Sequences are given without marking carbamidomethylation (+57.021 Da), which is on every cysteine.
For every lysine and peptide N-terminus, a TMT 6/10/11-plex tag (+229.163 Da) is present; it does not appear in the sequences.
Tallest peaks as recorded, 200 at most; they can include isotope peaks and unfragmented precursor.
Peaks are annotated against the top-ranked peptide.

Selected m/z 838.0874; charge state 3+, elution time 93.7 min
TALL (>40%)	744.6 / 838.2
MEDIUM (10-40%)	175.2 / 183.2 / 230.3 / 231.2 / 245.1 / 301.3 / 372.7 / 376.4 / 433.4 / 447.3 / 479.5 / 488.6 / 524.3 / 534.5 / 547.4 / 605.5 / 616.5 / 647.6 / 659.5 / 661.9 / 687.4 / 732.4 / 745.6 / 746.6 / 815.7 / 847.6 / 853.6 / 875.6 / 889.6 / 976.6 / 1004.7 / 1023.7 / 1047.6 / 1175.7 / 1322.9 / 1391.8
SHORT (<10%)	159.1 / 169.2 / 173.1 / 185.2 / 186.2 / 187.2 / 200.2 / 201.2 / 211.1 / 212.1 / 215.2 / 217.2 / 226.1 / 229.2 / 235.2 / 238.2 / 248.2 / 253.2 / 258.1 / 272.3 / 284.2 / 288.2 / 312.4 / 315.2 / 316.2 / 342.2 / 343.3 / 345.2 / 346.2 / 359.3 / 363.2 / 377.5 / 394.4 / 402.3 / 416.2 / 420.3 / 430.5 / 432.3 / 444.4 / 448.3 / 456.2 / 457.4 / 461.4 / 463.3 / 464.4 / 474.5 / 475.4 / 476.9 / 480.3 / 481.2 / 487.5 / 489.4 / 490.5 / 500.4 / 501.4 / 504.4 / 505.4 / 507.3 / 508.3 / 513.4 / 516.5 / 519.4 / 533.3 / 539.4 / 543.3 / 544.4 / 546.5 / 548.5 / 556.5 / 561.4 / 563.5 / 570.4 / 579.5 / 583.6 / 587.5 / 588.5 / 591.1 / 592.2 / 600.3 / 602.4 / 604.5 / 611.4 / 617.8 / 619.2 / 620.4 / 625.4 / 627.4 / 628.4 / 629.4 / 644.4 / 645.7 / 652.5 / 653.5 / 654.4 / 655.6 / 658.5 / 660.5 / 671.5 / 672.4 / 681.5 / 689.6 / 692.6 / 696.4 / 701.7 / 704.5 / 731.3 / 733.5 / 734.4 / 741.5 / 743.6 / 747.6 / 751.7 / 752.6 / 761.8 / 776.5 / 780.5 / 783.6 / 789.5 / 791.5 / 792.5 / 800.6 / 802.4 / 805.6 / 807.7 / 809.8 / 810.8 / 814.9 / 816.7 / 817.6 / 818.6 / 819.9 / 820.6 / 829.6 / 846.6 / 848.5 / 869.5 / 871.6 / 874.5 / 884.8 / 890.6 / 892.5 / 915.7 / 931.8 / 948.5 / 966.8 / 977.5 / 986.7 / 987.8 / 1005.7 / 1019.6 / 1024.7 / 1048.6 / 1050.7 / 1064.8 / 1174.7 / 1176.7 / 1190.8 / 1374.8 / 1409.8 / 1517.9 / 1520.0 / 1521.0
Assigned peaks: [(744.6, "y5"), (1047.6, "b8"), (1175.7, "b9"), (433.4, "y2"), (376.4, "y1"), (976.6, "b7"), (534.5, "y3"), (847.6, "b6"), (745.6, "y5 iso1"), (732.4, "b5"), (647.6, "y4"), (875.6, "y6"), (547.4, "b3"), (1004.7, "y7"), (661.9, "b10++"), (359.3, "b1"), (1176.7, "b9 iso1"), (977.5, "b7 iso1"), (1048.6, "b8 iso1"), (1019.6, "a8"), (704.5, "a5"), (588.5, "b9++"), (377.5, "y1 iso1"), (604.5, "b4"), (519.4, "a3"), (1409.8, "b11"), (548.5, "b3 iso1"), (848.5, "b6 iso1"), (1190.8, "y9"), (1005.7, "y7 iso1"), (986.7, "y7-H2O"), (516.5, "y3-H2O")]
ID: EGMGQDEAQFSVEMPLTGK, 0.99
Modifications: only the fixed ones; Precursor error: +0.5 ppm; Bonds covered: 17 of 18; Protein: Splicing factor Cactin (CACTIN, Q8WUQ7); Protein's organism: Homo sapiens; Precursor neutral mass: 2511.240 Da; Order not fixed by the main ion series: G2-M3

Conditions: The sample was sourced from Homo sapiens. Proteolysis: trypsin. Mass spectrometer: Orbitrap Fusion. Fragmentation method: HCD. The fragment scans are low resolution (about ±0.5 m/z).